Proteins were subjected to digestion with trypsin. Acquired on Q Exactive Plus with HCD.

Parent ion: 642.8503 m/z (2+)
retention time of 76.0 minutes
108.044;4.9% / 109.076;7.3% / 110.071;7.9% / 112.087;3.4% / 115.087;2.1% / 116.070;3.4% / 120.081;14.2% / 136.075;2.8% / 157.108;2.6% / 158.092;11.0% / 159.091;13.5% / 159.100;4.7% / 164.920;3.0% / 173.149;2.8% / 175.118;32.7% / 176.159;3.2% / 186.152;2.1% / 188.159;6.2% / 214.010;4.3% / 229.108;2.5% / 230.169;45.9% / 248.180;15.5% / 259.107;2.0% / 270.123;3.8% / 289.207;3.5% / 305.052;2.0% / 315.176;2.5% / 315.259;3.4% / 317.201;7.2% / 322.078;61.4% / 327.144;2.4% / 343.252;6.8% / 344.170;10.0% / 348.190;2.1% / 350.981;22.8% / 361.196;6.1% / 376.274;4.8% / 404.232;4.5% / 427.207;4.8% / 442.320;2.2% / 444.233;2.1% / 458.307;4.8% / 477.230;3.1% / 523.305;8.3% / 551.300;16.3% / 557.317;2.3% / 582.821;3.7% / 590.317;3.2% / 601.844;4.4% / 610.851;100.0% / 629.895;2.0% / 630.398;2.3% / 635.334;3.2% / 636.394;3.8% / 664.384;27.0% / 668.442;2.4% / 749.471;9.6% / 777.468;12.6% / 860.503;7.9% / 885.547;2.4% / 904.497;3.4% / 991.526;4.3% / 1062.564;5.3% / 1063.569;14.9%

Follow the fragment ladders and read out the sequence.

Precursor m/z = 642.8503, charge = 2+, neutral mass = 1283.686 Da.

b ions in order from the N-terminus, measured from a proton (1.007):
b1 317.201: +316.194 = S with the terminal +229.16
b2 404.232: +87.031 = S
b3 551.300: +147.068 = F
b4 664.384: +113.084 = L/I
b5 777.468: +113.084 = L/I
Subtract the last b ion from the whole peptide (MH+, less water): 489.21 = an unread stretch

Partial sequence: (+229.16)-SSFLL{489.21}. Read L as L or I.

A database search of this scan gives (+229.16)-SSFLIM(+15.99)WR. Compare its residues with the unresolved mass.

- M(+15.99)WR: calculated 489.216, observed 489.21
Peptide mass: 1283.690 Da (calculated).

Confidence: 0.99
Peak annotations: 112.087 R-17 immonium, 120.081 F immonium, 157.108 y1-18, 158.092 y1-17, 159.091 W immonium, 175.118 y1, 230.169 whole tag, 289.207 a1, 317.201 b1, 344.170 y2-17, 348.190 internal-SFL, 361.196 y2, 404.232 b2, 444.233 y3-64, 523.305 a3, 551.300 b3, 557.317 y4-64, 610.851 precursor-64^2, 636.394 a4, 664.384 b4, 749.471 a5, 777.468 b5, 860.503 b6-64, 904.497 y7-64